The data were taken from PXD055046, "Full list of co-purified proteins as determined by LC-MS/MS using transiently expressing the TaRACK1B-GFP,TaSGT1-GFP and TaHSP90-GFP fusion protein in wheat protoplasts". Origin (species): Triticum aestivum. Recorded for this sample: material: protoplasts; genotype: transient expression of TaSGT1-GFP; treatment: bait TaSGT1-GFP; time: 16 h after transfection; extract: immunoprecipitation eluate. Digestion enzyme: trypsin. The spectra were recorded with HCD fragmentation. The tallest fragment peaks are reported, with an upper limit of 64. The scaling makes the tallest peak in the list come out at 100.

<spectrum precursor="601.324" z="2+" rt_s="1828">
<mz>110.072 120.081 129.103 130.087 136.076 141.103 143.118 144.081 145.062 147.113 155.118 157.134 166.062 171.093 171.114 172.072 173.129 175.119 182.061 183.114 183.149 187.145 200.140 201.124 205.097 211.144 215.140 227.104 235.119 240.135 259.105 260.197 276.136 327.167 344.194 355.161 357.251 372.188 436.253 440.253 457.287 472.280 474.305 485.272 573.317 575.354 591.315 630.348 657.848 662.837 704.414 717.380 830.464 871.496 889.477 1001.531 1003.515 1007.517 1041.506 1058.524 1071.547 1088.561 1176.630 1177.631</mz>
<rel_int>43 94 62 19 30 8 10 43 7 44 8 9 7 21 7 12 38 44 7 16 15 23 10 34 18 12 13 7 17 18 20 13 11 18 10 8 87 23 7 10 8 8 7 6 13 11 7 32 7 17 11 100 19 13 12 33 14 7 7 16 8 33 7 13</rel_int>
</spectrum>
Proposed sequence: LSGNISGTDPLK (prob. 99%)
Modifications: none
Elemental formula: C51H88N14O19
Matched intensity: 51%
Bonds covered: 9 of 11
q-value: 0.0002
Observed mass: 1200.633 Da
Residues the ladder does not order: G3-N4, G7-T8
Fragment annotation: y7 = 717.380 | y3 = 357.251 | y1-H2O = 129.103 | y1 = 147.113 | a2 = 173.129 | b2 = 201.124 | y10 = 1001.531 | y11 = 1088.561 | y6 = 630.348 | b4 = 372.188 | internal SGN = 259.105 | y1-NH3 = 130.087 | y8 = 830.464 | b3-H2O = 240.135 | b2-H2O = 183.114 | internal PL-CO = 183.149 | y2 = 260.197 | internal PL = 211.144 | internal GN = 172.072 | a4 = 344.194 | b4-NH3 = 355.161 | y4 = 472.280 | internal SG = 145.062 | b5 = 485.272